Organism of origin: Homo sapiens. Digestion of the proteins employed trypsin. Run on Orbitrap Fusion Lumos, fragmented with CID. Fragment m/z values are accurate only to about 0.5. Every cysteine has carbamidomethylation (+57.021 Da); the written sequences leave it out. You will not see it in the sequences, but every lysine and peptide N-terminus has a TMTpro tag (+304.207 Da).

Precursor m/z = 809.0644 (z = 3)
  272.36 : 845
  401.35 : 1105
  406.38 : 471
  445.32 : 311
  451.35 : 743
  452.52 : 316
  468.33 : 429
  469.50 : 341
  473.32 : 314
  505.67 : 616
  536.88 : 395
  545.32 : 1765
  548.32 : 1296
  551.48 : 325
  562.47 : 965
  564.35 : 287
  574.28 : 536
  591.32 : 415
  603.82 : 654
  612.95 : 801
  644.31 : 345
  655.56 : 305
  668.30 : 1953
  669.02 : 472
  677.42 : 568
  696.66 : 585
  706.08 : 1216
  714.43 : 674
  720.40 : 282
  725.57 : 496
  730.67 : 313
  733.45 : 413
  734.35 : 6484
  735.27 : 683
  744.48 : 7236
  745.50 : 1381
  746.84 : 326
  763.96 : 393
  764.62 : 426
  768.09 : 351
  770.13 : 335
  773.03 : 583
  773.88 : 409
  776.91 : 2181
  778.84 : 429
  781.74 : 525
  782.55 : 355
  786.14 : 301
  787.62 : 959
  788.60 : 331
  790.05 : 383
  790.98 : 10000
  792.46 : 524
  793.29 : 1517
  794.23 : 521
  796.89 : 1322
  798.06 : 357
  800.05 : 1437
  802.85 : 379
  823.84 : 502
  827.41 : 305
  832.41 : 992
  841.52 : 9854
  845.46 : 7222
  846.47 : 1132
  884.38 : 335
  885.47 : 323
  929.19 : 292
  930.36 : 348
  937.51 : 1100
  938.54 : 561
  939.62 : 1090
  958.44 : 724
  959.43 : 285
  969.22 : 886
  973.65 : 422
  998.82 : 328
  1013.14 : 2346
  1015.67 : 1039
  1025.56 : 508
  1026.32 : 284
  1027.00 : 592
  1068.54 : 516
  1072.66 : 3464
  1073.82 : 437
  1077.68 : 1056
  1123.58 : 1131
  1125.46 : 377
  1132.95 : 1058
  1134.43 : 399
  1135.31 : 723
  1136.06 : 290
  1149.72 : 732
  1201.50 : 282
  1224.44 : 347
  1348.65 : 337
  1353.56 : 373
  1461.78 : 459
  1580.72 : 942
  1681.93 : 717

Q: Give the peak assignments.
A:
* 272.36 = y2 +PR
* 401.35 = y3 +E
* 548.32 = y4 +F
* 744.48 = y6 +PV
* 845.46 = y7 +T
* 1015.67 = y9 +GI
* 1072.66 = y10 +G
* 536.88 = y10 2+
* 406.38 = b1 +T
* 591.32 = b3 +GQ
* 937.51 = b6 +GCE
* 1123.58 = b7 +W
* 562.47 = b7 2+
* 612.95 = b8 2+ +T
* 677.42 = b9 2+ +E
* 706.08 = b10 2+ +G
* 734.35 = b11 2+ +G
* 1580.72 = b12 +I
* 790.98 = b12 2+
* 1681.93 = b13 +T
* 841.52 = b13 2+
* 939.62 = b15 2+ +PV
* 1013.14 = b16 2+ +F
* 1077.68 = b17 2+ +E
* 445.32 = b2-H2O
* 668.30 = b9-H2O 2+
* 832.41 = b13-H2O 2+
* 745.50 = y6 isotope
* 846.47 = y7 isotope
* 938.54 = b6 isotope
* 1073.82 = y10 isotope

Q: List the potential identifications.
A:
  TGQGCEWTEGGITPVFEPR | very high, 99%

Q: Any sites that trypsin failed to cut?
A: There are none.

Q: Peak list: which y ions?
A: y2, y3, y4, y6, y7, y9 and y10.

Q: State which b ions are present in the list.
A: b1, b3, b6, b7, b8, b9, b10, b11, b12, b13, b15, b16 and b17.